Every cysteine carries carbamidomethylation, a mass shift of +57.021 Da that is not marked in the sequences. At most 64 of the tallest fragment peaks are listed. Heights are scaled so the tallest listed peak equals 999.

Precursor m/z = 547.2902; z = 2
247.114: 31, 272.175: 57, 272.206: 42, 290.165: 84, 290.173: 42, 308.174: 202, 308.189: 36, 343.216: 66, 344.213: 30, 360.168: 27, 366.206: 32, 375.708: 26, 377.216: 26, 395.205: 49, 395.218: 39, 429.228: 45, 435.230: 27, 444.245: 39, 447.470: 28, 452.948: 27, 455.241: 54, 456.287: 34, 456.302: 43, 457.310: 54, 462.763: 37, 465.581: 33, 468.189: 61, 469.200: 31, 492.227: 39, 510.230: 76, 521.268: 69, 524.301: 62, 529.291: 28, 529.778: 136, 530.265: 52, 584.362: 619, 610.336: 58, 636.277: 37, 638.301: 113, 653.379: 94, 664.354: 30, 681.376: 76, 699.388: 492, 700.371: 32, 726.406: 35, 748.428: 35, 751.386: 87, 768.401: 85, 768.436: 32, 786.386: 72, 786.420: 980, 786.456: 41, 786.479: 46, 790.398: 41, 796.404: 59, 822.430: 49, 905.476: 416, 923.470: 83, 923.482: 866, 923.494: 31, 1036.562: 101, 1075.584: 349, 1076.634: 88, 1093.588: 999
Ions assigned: 272.175 is y2; 290.165 is b3-H2O; 308.174 is b3; 343.216 is y3; 395.205 is b4; 456.287 is y4; 468.189 is HSN[Deamidated]Q internal; 492.227 is b5-H2O; 510.230 is b5; 584.362 is y5; 638.301 is b6; 699.388 is y6; 751.386 is b7; 768.401 is y7-H2O; 786.420 is y7; 822.430 is b8; 905.476 is y8-H2O; 923.470 is y8; 1036.562 is y9; 1093.588 is precursor
Likeliest peptide: GLHSN[Deamidated]QIAPR
Probability correct: 0.99
Modified residues: deamidation on N5 | Share of listed intensity explained: 60% | Backbone bonds with an ion: 8 of 9 | Neutral mass: 1092.566 Da | Residues the ladder does not order: P9-R10

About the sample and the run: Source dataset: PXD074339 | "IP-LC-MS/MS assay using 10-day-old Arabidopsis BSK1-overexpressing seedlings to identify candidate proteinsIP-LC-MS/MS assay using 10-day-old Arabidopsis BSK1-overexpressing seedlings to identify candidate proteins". Organism(s): Arabidopsis thaliana. Recorded for this sample: material: seedlings; time: 10 days; extract: anti-GFP immunoprecipitation. The digest was prepared with trypsin. The mass spectrometer used was timsTOF Pro, with CID as the fragmentation method.